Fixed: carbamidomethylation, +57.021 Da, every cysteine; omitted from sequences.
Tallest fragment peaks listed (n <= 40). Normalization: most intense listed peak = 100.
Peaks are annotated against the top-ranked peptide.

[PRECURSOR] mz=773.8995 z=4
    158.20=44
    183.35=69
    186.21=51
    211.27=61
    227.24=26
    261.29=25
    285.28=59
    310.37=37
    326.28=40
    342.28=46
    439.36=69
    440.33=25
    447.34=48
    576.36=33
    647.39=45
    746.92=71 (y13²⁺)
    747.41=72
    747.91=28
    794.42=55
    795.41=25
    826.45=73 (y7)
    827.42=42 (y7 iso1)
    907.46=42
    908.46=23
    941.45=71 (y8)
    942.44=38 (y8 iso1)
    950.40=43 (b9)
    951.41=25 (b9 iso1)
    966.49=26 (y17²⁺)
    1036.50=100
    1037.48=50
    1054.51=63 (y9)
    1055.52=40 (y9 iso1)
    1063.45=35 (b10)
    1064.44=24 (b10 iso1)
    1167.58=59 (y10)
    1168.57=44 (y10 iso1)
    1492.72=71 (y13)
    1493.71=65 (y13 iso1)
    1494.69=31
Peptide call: YAALCQEGGLVPIVEPEVLIDGNHTLER 90%
PTMs: only the fixed ones
Chemical formula: C136H218N36O44S
Calculated monoisotopic mass: 3091.5648 Da
Mass error: +1.3 ppm
Share of listed intensity explained: 42%
Bond coverage: 8 of 27
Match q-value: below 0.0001
Source protein: Probable fructose-bisphosphate aldolase class 1 (Tery_1687, Q114W6)
Protein positions: 165-192
Species: Trichodesmium erythraeum
Order not fixed by the main ion series: Y1-G9, P12-E15, P16-V18, G22-R28

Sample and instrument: Source organism: Trichodesmium erythraeum IMS101. Sample conditions: strain: IMS101. Protein cleavage by trypsin. Acquisition was done on Orbitrap Fusion. MS2 resolution: low (0.5 m/z tolerance).